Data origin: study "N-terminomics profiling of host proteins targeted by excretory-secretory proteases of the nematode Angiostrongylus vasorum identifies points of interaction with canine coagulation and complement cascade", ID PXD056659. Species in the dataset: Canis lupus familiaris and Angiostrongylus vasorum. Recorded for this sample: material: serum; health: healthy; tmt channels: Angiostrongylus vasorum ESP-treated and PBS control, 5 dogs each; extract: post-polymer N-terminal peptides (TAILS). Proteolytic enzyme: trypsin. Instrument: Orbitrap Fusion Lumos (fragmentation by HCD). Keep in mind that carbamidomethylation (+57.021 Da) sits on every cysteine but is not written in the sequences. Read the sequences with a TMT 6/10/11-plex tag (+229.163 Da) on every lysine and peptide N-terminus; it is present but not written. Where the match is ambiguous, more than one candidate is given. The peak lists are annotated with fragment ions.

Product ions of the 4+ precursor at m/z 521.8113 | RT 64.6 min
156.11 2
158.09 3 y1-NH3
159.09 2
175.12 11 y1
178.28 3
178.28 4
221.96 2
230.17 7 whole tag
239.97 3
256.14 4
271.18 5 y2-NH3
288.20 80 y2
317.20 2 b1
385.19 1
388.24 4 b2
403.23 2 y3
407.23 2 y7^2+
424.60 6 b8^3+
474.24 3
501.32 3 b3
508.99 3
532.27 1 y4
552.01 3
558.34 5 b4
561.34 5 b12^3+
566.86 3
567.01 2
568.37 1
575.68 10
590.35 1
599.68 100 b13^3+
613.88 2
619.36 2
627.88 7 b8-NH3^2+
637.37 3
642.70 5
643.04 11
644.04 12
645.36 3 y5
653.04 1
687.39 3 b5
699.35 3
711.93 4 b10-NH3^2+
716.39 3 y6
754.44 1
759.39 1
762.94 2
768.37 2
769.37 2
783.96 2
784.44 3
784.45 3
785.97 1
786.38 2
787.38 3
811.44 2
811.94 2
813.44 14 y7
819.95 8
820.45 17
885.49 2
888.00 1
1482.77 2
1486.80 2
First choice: SALGEKARPALEDLR [secure, 99%]
Modified residues: only the fixed ones | Theoretical neutral mass: 2083.2155 Da | Share of listed intensity explained: 65% | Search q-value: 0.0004 | Measured neutral mass: 2083.216 Da | Specificity: one end was not made by the enzyme | Order taken from the database: K6-R8